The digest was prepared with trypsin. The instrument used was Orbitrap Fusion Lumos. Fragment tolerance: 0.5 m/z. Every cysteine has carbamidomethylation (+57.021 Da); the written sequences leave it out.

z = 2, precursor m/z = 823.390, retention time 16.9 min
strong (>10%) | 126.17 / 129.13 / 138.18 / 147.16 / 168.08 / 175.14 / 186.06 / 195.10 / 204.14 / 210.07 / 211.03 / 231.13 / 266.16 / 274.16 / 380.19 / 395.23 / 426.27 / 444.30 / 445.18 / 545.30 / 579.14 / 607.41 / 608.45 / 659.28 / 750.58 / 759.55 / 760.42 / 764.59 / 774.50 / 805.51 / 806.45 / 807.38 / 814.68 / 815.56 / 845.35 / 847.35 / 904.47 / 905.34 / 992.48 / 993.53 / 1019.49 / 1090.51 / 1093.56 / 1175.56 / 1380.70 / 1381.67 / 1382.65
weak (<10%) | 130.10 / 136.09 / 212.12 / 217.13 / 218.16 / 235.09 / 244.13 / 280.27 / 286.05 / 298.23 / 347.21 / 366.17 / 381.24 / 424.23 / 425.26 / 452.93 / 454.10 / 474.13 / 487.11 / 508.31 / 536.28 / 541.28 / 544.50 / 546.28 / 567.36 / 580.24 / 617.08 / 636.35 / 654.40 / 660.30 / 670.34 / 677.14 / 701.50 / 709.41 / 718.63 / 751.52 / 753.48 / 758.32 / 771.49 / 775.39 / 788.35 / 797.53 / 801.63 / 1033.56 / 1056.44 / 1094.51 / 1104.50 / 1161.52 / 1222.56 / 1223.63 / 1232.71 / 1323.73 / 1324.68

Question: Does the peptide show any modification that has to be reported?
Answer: No reportable modification.

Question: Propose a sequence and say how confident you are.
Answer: {"KHGTETPAAWGDGYR": "almost certain, 99%"}

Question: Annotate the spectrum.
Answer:
136.09 → imm. Y
175.14 → y1+
266.16 → b2+
395.23 → y3+
424.23 → b4+
536.28 → b5-NH3+
567.36 → y5+
636.35 → b6-H2O+
654.40 → b6+
753.48 → y6+
759.55 → y14++
805.51 → b8-NH3+
806.45 → y7-H2O+
807.38 → y7-H2O+ isotope
814.68 → parent-H2O++
992.48 → y9+
993.53 → y9+ isotope
1093.56 → y10+
1094.51 → y10+ isotope
1222.56 → y11+
1323.73 → y12+
1324.68 → y12+ isotope
1380.70 → y13+
1381.67 → y13+ isotope

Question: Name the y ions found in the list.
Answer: y1, y3, y5, y6, y9, y10, y11, y12, y13 and y14.

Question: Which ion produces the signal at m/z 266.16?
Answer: Ion: b2+. m/z: 266.16. Corresponds to the first 2 residues (KH), charge 1+.